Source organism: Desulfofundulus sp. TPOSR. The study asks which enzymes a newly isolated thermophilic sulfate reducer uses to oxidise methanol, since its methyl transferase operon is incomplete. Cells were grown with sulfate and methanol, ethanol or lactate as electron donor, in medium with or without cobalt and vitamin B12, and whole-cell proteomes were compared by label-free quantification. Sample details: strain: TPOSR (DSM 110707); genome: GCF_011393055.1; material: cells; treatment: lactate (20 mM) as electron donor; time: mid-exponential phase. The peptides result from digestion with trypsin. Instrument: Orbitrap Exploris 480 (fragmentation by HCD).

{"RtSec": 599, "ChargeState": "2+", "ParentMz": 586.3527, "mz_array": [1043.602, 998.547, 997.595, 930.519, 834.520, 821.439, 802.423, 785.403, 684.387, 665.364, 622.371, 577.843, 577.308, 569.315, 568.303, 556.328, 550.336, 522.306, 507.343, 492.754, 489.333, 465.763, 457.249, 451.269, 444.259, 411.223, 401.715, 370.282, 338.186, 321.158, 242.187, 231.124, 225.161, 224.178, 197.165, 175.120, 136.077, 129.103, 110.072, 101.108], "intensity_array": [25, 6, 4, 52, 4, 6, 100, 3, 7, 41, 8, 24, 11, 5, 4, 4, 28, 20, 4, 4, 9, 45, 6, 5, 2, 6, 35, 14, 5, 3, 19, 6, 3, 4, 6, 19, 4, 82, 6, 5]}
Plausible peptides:
1. KLKHDVLYR, 99%
Modifications: none
Chemical formula: C54H90N16O13
Theoretical neutral mass: 1170.6873 Da
Error: +3.0 ppm
Explained intensity: 77%
Cleavages seen: 8 of 8
Measured neutral mass: 1170.691 Da
Ions assigned: 101.108 = a1, 110.072 = imm. H, 136.077 = imm. Y, 175.120 = y1, 224.178 = b2-H2O, 225.161 = b2-NH3, 242.187 = b2, 321.158 = y2-NH3, 338.186 = y2, 370.282 = b3, 401.715 = y6 2+, 451.269 = y3, 457.249 = y7-NH3 2+, 465.763 = y7 2+, 489.333 = b4-H2O, 507.343 = b4, 522.306 = y8 2+, 550.336 = y4, 577.843 = precursor-NH3 2+, 622.371 = b5, 665.364 = y5, 785.403 = y6-NH3, 802.423 = y6, 834.520 = b7, 930.519 = y7, 997.595 = b8, 1043.602 = y8